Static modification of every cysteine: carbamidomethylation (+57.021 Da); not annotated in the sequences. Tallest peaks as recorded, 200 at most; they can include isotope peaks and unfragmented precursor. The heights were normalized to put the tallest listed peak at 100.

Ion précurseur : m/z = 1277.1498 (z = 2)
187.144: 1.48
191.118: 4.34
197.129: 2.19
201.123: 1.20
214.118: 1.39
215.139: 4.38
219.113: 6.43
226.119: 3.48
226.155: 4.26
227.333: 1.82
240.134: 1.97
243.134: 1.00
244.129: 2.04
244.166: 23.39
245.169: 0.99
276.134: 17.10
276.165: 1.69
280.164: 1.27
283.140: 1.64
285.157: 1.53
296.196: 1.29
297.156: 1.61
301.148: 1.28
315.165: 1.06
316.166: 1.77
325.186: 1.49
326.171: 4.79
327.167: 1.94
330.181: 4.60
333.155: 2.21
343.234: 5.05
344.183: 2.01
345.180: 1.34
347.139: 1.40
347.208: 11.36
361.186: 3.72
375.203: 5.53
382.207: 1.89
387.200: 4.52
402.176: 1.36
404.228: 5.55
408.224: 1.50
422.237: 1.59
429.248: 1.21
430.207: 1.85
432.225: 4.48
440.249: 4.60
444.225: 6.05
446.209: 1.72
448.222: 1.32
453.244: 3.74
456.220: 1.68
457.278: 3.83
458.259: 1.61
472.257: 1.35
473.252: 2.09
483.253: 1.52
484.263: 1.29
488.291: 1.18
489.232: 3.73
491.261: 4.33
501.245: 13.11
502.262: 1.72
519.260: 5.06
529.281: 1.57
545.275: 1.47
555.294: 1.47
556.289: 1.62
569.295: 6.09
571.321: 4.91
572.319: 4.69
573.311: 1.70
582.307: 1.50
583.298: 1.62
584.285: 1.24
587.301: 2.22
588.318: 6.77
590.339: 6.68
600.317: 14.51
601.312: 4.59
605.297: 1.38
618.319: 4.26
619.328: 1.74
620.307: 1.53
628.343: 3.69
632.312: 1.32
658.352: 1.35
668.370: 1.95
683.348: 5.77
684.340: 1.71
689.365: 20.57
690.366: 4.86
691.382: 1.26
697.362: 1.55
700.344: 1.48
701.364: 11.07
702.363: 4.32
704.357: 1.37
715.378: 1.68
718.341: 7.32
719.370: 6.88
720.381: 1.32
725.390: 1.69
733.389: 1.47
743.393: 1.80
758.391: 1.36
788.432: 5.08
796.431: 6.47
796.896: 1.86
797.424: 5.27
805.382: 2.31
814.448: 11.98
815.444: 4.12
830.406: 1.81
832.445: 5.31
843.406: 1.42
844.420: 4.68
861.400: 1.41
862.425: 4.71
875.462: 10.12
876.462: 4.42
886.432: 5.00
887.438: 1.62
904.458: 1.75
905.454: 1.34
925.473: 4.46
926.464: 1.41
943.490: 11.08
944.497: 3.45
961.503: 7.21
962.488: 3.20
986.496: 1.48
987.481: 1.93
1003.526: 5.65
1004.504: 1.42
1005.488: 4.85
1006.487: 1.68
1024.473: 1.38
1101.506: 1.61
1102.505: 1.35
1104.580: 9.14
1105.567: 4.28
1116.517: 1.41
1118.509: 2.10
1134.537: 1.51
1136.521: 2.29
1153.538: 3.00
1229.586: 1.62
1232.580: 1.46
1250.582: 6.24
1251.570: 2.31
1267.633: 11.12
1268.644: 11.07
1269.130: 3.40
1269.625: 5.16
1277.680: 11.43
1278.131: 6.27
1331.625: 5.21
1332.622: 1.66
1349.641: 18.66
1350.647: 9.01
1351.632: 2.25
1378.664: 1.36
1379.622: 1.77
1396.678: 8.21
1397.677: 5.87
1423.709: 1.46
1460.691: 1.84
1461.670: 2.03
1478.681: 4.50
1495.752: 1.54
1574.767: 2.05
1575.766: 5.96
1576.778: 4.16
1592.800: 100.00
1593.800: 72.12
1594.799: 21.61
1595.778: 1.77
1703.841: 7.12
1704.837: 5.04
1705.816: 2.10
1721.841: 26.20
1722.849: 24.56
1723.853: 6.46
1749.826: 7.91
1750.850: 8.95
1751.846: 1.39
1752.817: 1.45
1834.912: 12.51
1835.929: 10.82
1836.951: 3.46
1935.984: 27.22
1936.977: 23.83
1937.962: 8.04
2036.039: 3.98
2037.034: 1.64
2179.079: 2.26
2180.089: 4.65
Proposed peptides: {"AFGVGSVTLEPVEYTQSVTMNVPK": "firm, 99%"}
Mods: none; Precursor error: +0.7 ppm; Intensity explained: 67%; Backbone bonds with an ion: 21 of 23; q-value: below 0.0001; From protein: Alpha-2-macroglobulin (MXAN_2417, Q1D9N6); Location: 1088-1111; Measured neutral mass: 2552.285 Da; Order not shown by the fragments: A1-F2, P23-K24
Marked peaks:
| m/z | ion |
|---|---|
| 187.144 | internal TL-CO |
| 191.118 | a2 |
| 197.129 | internal PV |
| 201.123 | internal VT |
| 214.118 | internal NV |
| 215.139 | internal TL |
| 219.113 | b2 |
| 226.119 | internal VGS-H2O |
| 226.155 | y2-H2O |
| 243.134 | internal LE |
| 244.129 | internal VGS |
| 244.166 | y2 |
| 245.169 | y2+i |
| 276.134 | b3 |
| 297.156 | internal QSV-H2O |
| 301.148 | internal GVGS |
| 315.165 | internal QSV |
| 326.171 | internal EPV |
| 343.234 | y3 |
| 344.183 | internal TLE |
| 347.139 | internal TMN |
| 347.208 | a4 |
| 361.186 | internal FGVG |
| 375.203 | b4 |
| 404.228 | a5 |
| 432.225 | b5 |
| 440.249 | y4-NH3 |
| 446.209 | internal VTMN |
| 457.278 | y4 |
| 489.232 | internal PVEY |
| 491.261 | a6 |
| 501.245 | b6-H2O |
| 519.260 | b6 |
| 588.318 | y5 |
| 600.317 | b7-H2O |
| 618.319 | b7 |
| 689.365 | y6 |
| 690.366 | y6+i |
| 691.382 | a8 |
| 701.364 | b8-H2O |
| 702.363 | b8-H2O+i |
| 718.341 | internal PVEYTQ |
| 719.370 | b8 |
| 788.432 | y7 |
| 796.896 | y14^2 |
| 814.448 | b9-H2O |
| 875.462 | y8 |
| 876.462 | y8+i |
| 943.490 | b10-H2O |
| 944.497 | b10-H2O+i |
| 961.503 | b10 |
| 986.496 | y9-NH3 |
| 1003.526 | y9 |
| 1104.580 | y10 |
| 1267.633 | y11 |
| 1268.644 | y11+i |
| 1378.664 | y12-H2O |
| 1396.678 | y12 |
| 1397.677 | y12+i |
| 1495.752 | y13 |
| 1575.766 | y14-NH3 |
| 1576.778 | y14-NH3+i |
| 1592.800 | y14 |
| 1593.800 | y14+i |
| 1594.799 | y14+2i |
| 1703.841 | y15-H2O |
| 1704.837 | y15-H2O+i |
| 1721.841 | y15 |
| 1722.849 | y15+i |
| 1723.853 | y15+2i |
| 1834.912 | y16 |
| 1835.929 | y16+i |
| 1935.984 | y17 |
| 1936.977 | y17+i |
| 2179.079 | y20 |
| 2180.089 | y20+i |

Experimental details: The sample derives from Myxococcus xanthus DK 1622. Sample details: strain: DK1622 derivative. Enzyme used for proteolysis: trypsin. For these measurements the instrument was Q Exactive.